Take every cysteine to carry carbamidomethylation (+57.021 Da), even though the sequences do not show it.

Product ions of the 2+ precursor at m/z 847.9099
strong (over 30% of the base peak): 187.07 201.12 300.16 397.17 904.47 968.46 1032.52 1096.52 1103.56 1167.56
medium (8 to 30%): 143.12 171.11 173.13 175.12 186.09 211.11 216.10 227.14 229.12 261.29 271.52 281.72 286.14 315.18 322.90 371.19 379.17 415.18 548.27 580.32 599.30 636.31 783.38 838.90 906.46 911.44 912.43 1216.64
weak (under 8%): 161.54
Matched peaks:
y1	175.12
int(QG)	186.09
int(GE)	187.07
a2	201.12
b2-H2O	211.11
b2	229.12
b3	286.14
int(GEL)	300.16
y3-CH4SO	315.18
int(GELA)	371.19
y3	379.17
b4-H2O	397.17
b4	415.18
b6	599.30
y6	636.31
y7	783.38
p-H2O 2+	838.90
y10-CH4SO	904.47
y9	911.44
b10	912.43
y10	968.46
y11-CH4SO	1032.52
y11	1096.52
y12-CH4SO	1103.56
y12	1167.56
y13-CH4SO	1216.64
Possible peptides:
* EVGELAQGGAFGSIM(+15.99)GR: 99%
Intensity explained: 85% | Cleavages seen: 11 of 16 | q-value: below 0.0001 | From protein: fructose-bisphosphate aldolase (fba, Q6MKP8) | Location: 265-281 | Taxon: Bdellovibrio bacteriovorus | Residues the ladder does not order: E1-V2, G9-A10, G12-I14, M15-G16

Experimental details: Sample details: organism: Bdellovibrio bacteriovorus; material: cells; extract: whole cell extract; method: Q Exactive, HCD, 120 min gradient. The enzyme used for digestion was trypsin. Fragmentation | HCD.